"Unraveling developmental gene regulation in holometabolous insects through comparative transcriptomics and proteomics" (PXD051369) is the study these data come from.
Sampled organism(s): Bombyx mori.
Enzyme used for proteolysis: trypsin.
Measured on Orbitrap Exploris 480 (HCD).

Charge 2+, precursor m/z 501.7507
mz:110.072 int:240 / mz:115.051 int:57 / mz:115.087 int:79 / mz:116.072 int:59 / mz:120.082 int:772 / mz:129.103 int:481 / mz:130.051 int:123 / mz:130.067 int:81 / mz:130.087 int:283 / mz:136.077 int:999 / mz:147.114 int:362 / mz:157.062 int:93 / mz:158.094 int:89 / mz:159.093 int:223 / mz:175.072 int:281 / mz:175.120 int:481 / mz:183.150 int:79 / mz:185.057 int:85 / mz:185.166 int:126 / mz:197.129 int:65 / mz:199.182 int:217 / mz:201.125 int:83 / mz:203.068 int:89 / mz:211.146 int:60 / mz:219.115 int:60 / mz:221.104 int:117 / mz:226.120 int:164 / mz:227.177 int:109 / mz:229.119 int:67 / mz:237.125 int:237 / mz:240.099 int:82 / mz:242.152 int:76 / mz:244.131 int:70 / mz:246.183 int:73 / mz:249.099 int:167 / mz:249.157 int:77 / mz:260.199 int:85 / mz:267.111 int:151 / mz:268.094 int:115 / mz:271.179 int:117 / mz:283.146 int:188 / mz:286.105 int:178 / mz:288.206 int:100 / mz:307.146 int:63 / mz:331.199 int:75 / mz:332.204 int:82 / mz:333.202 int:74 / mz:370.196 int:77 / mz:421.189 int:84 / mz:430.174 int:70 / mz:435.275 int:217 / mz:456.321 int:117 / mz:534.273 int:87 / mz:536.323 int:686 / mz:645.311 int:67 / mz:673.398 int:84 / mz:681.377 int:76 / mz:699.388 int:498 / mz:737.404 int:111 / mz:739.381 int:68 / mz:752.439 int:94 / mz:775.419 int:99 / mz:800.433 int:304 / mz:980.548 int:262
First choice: DSTYTFLR
Probability: 99%
Alternatives: none close
Chemical formula: C45H67N11O15
Calculated monoisotopic mass: 1001.4818 Da
Intensity explained: 45%
Bond coverage: 6 of 7
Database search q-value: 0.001
Protein: Beta-hexosaminidase (BmGlcNAcase2, A4PHN7)
Location: 309-316
Order not shown by the fragments: D1-S2
Identified fragments:
120.082: imm F
136.077: imm Y
158.094: y1-NH3
175.072: a2
175.120: y1
185.057: b2-H2O
203.068: b2
271.179: y2-NH3
286.105: b3-H2O
288.206: y2
435.275: y3
536.323: y4
681.377: y5-H2O
699.388: y5
800.433: y6